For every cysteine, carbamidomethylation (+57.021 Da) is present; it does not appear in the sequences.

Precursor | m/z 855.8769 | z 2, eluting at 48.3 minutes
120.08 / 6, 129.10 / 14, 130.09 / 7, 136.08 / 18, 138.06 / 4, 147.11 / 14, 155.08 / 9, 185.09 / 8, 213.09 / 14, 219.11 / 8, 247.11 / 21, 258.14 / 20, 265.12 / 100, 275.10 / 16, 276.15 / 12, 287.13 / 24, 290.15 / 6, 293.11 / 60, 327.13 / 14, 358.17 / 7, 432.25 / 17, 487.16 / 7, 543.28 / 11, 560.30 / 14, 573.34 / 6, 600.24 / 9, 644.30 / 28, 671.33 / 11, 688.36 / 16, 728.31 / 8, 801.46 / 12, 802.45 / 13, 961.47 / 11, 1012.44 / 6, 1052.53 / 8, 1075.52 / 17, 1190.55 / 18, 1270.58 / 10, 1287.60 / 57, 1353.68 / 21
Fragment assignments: 147.11 -> y(1) | 276.15 -> y(2) | 432.25 -> y(4) | 560.30 -> y(5) | 688.36 -> y(6) | 801.46 -> y(7) | 961.47 -> y(8) | 1075.52 -> y(9) | 1190.55 -> y(10) | 1287.60 -> y(11) | 644.30 -> y(11)++ | 293.11 -> b(2) | 129.10 -> y(1)-H2O | 130.09 -> y(1)-NH3 | 258.14 -> y(2)-H2O | 543.28 -> y(5)-NH3 | 671.33 -> y(6)-NH3 | 1270.58 -> y(11)-NH3 | 275.10 -> b(2)-H2O | 265.12 -> a(2) | 185.09 -> internal PD-CO | 213.09 -> internal PD | 327.13 -> internal PDN | 487.16 -> internal PDNC | 600.24 -> internal PDNCL | 728.31 -> internal PDNCLQ | 136.08 -> imm Y
Proposed sequence: EYMPDNCLQQGVEK
Certainty: high
Chemical formula: C71H111N19O26S2
Monoisotopic mass: 1709.7389 Da
Intensity explained: 79%
Bond coverage: 11 of 13
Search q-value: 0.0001
Species: Dreissena polymorpha
Measured neutral mass: 1709.739 Da
Stretches of unproven order: E1-Y2, G11-V12

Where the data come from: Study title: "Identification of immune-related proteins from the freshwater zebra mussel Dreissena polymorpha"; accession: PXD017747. Source organism: Dreissena polymorpha. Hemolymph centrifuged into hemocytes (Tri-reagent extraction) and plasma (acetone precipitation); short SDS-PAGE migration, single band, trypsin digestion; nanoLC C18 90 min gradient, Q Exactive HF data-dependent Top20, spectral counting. Digested with trypsin. The instrument used was Q Exactive HF.